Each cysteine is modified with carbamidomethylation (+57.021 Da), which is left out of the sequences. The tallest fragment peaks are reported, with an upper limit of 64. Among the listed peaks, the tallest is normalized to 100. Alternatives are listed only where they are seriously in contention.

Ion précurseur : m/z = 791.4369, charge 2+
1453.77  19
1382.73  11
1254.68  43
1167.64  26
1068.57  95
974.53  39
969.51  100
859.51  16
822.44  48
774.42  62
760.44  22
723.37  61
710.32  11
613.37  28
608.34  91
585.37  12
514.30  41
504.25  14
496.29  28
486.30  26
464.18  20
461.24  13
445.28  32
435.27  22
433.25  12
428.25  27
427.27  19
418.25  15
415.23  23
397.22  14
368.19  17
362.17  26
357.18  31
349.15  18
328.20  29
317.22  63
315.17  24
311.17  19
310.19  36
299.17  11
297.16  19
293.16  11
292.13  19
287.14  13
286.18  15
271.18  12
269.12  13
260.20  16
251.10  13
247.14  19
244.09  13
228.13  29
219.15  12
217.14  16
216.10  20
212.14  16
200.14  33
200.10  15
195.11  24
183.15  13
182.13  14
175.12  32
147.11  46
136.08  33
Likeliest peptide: KAQSVVFVDYQGIK
Assignment confidence: confident
Modified residues: none
Precursor mass error: +1.9 ppm
Cleavages seen: 13 of 13
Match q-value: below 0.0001
From protein: Large ribosomal subunit protein uL10 (rplJ, Q8RHI4)
Residues: 19-32
Species: Fusobacterium nucleatum
Observed mass: 1580.859 Da
Residues whose order the peaks leave open: none
Peak assignments:
y8: 969.51
y9: 1068.57
y5: 608.34
y3: 317.22
y6: 723.37
y7: 822.44
y1: 147.11
y11: 1254.68
b5: 514.30
b9: 974.53
b3-H2O: 310.19
Imm-Y: 136.08
b2: 200.14
y4: 445.28
b3: 328.20
b5-H2O: 496.29
b6: 613.37
y4-NH3: 428.25
y10: 1167.64
int FVD: 362.17
a5: 486.30
int QSV: 315.17
b4: 415.23
b7: 760.44
int QS: 216.10
int DYQG: 464.18
y13: 1453.77
b3-NH3: 311.17
y4-H2O: 427.27
int QSV-H2O: 297.16
int VF: 247.14
int YQ: 292.13
int YQG: 349.15
y2: 260.20
b8: 859.51
int AQ: 200.10
int SVV: 286.18
b4-H2O: 397.22
b2-H2O: 182.13
int AQS-H2O: 269.12
int AQS: 287.14
int VFVD: 461.24
int VF-CO: 219.15
a6: 585.37
int SVVF: 433.25
int QGI: 299.17
y12: 1382.73

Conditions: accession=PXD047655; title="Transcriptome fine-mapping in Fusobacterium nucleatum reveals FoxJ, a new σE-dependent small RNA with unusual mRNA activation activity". Organism of origin: Fusobacterium nucleatum subsp. nucleatum ATCC 23726. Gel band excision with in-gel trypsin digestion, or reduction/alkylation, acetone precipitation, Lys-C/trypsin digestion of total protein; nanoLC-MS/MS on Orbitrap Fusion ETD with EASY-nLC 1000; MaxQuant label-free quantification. Recorded for this sample: strain: ATCC 23726; material: cells; genome: NZ_CP028109.1. Digestion: trypsin. Instrument = Orbitrap Fusion; fragmentation = HCD.